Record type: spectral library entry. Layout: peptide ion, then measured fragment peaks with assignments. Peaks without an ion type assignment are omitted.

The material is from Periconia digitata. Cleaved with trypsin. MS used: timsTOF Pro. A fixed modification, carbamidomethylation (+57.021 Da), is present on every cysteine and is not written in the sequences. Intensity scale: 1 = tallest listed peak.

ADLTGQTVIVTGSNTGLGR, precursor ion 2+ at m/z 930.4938
568.275 : 0.02 = b6-H2O
586.277 : 0.06 = b6
659.327 : 0.02 = a7
669.314 : 0.04 = b7-H2O
687.325 : 0.11 = b7
761.386 : 0.12 = y8
768.381 : 0.18 = b8-H2O
786.394 : 0.20 = b8
862.432 : 0.29 = y9
881.472 : 0.08 = b9-H2O
899.478 : 0.09 = b9
961.500 : 0.25 = y10
980.531 : 0.02 = b10-H2O
998.541 : 0.09 = b10
1074.585 : 0.25 = y11
1081.574 : 0.03 = b11-H2O
1173.646 : 0.07 = y12
1243.636 : 0.02 = b13
1274.701 : 0.05 = y13
1458.747 : 0.03 = b15
1560.824 : 0.08 = y16
1859.973 : 1.00 = p
Chance of being right: 99%

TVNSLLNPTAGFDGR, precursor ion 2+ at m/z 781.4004
402.193 : 0.11 = b4
497.270 : 0.09 = b5-H2O
515.280 : 0.08 = b5
551.258 : 0.07 = y5
610.342 : 0.12 = b6-H2O
628.361 : 0.25 = b6
742.404 : 0.09 = b7
820.388 : 1.00 = y8
934.429 : 0.67 = y9
1047.518 : 0.41 = y10
1247.635 : 0.07 = y12
1361.675 : 0.18 = y13
Chance of being right: 99%